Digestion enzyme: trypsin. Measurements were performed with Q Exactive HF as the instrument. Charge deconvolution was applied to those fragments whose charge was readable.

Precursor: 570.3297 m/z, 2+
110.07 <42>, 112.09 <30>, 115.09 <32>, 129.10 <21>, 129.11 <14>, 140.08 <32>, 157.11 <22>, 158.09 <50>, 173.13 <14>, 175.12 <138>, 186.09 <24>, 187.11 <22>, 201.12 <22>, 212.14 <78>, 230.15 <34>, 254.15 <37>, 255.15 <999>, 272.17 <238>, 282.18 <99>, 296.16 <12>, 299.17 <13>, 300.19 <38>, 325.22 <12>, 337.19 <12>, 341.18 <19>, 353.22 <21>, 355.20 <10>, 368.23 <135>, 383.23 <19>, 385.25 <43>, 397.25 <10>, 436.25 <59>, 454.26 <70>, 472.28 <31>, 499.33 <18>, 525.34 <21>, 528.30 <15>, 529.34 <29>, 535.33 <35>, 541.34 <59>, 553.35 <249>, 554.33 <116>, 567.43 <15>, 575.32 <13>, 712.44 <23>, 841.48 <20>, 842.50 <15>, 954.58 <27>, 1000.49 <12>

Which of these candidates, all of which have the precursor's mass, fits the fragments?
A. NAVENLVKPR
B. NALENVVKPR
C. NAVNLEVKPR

Answer B: NALENVVKPR. How many b and y ions match? 5 for A, 8 for B and 5 for C.

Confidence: secure
Assigned peaks: 255.15 y2-NH3, 272.17 y2, 175.12 y1, 158.09 a2, 112.09 imm R-NH3, 954.58 y8, 186.09 b2, 712.44 y6, 157.11 y1-H2O, 841.48 y7, 499.33 y4, 129.11 imm R, 299.17 b3, 325.22 VKP internal